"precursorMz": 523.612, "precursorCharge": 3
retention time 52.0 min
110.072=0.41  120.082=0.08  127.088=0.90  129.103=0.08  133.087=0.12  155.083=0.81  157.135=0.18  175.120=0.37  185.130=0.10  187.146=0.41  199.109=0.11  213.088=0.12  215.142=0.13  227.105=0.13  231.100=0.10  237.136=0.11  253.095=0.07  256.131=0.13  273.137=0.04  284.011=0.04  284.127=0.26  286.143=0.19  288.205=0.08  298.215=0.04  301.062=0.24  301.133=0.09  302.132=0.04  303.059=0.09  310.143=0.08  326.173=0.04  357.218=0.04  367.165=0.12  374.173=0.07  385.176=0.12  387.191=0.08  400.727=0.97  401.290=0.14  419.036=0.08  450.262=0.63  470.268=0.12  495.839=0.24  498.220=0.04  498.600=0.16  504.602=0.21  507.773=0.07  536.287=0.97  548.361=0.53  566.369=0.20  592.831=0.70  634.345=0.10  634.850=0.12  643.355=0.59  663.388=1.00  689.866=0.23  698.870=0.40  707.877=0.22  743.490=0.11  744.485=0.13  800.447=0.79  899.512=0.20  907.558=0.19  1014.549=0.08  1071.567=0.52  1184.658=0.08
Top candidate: GPETLGDVHDFLLR
How sure: secure, 99%
Alternative assignments: none found
Mods: none | Formula: C70H109N19O22 | Calculated mass: 1567.7995 Da | Share of listed intensity explained: 82% | Backbone bonds with an ion: 13 of 13 | Residues the ladder does not order: none
Peak annotations: y1 (175.120); y2 (288.205); y3 (401.290); y4 (548.361); y5 (663.388); y6 (800.447); y6 2+ (400.727); y7 (899.512); y7 2+ (450.262); y8 (1014.549); y8 2+ (507.773); y9 (1071.567); y9 2+ (536.287); y10 (1184.658); y10 2+ (592.831); y11 2+ (643.355); y12 2+ (707.877); y13 3+ (504.602); b2 (155.083); b3 (284.127); b4 (385.176); y11-H2O 2+ (634.345); y12-H2O 2+ (698.870); b4-H2O (367.165); a2 (127.088); a3 (256.131); TL-CO internal (187.146); PE-CO internal (199.109); ET-H2O internal (213.088); TL internal (215.142); PE internal (227.105); ET internal (231.100); VH internal (237.136); HD internal (253.095); LGD internal (286.143); TLGD internal (387.191); Imm-H (110.072); Imm-F (120.082); y11-H2O 2+ isotope (634.850)

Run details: The analysed material came from Homo sapiens. Ion dissociation was performed by HCD.